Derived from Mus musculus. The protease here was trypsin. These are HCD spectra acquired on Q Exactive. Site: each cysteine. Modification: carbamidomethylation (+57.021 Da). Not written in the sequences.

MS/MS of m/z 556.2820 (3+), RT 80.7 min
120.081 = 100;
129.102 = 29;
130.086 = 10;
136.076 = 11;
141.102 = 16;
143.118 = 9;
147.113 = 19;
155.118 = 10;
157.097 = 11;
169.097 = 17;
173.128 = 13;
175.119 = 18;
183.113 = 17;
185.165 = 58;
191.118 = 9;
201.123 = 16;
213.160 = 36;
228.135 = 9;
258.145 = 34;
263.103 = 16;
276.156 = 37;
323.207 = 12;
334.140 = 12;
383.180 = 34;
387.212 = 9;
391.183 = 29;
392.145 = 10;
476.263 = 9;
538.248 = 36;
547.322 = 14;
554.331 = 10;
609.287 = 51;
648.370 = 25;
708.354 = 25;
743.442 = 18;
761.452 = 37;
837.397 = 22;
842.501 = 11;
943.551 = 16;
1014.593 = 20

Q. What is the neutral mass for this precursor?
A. First m/z − 1.00728, then × 3: 1665.824 Da.

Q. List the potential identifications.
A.
1) VLVGANFEEVAFDEK - 99%

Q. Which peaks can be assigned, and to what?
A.
mz,ion
147.113,y1
276.156,y2
391.183,y3
538.248,y4
609.287,y5
708.354,y6
837.397,y7
213.160,b2
554.331,b6
129.102,y1-H2O
130.086,y1-NH3
258.145,y2-H2O
185.165,a2
157.097,int. VG
228.135,int. VGA
263.103,int. FD
334.140,int. AFD
392.145,int. FDE
120.081,Imm-F

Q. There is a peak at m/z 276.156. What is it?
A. Ion: y2. m/z: 276.156. Corresponds to the last 2 residues (EK), charge 1+.

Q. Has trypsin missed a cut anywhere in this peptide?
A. Count: 0.

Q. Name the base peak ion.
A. Peak at m/z 120.081, assigned Imm-F: the immonium ion of phenylalanine.